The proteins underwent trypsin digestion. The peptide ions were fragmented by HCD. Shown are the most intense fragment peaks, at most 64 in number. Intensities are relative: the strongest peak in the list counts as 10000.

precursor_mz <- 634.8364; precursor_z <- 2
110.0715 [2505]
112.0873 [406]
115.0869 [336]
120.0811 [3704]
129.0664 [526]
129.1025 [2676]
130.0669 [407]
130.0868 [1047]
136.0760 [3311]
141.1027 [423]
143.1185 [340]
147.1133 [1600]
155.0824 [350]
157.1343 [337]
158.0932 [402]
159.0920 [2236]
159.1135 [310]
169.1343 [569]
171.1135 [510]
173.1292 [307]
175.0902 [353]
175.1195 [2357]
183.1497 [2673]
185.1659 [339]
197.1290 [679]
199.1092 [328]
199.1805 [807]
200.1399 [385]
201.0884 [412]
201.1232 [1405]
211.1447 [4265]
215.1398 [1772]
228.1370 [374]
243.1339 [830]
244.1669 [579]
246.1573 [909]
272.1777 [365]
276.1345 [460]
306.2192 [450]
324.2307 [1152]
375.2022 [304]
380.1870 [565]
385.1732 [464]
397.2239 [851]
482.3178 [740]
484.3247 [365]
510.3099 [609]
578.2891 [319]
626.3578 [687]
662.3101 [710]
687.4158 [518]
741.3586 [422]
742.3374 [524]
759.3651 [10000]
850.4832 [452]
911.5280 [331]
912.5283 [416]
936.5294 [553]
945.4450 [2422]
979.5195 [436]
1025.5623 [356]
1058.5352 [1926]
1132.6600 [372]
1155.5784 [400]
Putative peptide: LPLWPSEEAAR
Match confidence: 75%
Next best: LPLWPSAEEAR 15%
Measured neutral mass: 1267.658 Da
Assignments (first sequence): 112.0873 Imm-R-NH3 | 158.0932 y(1)-NH3 | 159.0920 Imm-W | 175.1195 y(1) | 183.1497 a(2) | 201.0884 internal-EA | 211.1447 b(2) | 246.1573 y(2) | 306.2192 b(3)-H2O | 324.2307 b(3) | 380.1870 y(7)²⁺ | 397.2239 internal-PLW | 482.3178 a(4) | 510.3099 b(4) | 578.2891 y(10)²⁺ | 662.3101 y(6) | 741.3586 y(7)-H2O | 742.3374 y(7)-NH3 | 759.3651 y(7) | 945.4450 y(8) | 1058.5352 y(9) | 1155.5784 y(10)